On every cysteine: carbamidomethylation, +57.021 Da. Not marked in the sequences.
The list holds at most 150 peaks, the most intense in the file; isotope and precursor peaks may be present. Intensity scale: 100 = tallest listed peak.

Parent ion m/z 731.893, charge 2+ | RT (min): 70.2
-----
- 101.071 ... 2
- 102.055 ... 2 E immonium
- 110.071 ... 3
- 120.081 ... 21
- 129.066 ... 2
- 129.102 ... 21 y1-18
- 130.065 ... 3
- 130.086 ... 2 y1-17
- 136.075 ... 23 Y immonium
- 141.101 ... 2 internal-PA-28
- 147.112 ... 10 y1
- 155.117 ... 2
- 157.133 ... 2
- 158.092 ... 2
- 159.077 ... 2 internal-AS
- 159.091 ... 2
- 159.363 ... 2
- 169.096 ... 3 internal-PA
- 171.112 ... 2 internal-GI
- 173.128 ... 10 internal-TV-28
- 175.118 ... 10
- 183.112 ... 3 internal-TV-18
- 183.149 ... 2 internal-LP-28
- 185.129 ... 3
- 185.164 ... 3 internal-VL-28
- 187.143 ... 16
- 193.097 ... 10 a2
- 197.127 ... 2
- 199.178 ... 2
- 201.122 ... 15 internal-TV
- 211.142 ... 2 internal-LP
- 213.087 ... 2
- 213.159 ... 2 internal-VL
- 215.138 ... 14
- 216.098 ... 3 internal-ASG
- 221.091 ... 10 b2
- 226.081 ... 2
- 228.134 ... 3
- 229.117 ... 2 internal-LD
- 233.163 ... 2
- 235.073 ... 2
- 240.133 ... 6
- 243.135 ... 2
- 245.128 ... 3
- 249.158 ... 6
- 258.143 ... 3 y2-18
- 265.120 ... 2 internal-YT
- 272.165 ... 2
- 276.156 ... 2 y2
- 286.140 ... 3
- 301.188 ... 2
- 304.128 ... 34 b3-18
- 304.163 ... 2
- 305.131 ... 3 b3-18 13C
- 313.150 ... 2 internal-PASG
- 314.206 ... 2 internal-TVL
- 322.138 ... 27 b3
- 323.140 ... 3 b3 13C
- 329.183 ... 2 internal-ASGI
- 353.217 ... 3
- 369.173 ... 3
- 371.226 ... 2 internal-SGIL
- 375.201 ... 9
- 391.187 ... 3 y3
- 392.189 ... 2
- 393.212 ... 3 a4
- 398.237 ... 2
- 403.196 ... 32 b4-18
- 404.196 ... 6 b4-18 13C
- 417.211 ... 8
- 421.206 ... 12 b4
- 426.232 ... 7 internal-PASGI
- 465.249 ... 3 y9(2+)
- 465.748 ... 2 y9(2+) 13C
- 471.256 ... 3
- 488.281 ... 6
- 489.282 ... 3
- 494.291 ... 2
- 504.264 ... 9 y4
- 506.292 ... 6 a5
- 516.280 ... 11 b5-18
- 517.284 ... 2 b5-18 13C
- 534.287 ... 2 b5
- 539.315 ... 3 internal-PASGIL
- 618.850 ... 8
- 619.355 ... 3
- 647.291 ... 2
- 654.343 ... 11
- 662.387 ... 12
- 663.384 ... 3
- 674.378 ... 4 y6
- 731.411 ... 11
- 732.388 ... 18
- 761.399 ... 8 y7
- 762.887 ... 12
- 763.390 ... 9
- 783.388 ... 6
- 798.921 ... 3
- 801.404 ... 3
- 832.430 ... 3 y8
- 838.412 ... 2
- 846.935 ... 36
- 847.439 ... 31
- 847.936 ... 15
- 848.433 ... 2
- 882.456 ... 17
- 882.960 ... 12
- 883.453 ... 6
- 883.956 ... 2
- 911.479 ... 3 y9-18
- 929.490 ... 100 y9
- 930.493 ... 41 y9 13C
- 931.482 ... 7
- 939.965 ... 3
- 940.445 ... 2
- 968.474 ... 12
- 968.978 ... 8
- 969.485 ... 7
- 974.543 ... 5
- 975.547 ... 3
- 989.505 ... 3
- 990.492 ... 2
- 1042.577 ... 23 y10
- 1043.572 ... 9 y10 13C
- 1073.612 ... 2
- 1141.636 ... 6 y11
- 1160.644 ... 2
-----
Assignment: GYTVLPASGILDEK (0.99)
Monoisotopic mass: 1461.7715 Da | Explained intensity: 53% | Bond coverage: 11 of 13 | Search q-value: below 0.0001 | From protein: Uncharacterized protein (A0A7M7H4F7) | Protein positions: 477-490

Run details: The sample originates from Nasonia vitripennis. Cleavage enzyme: trypsin. The spectra were recorded on Q Exactive HF.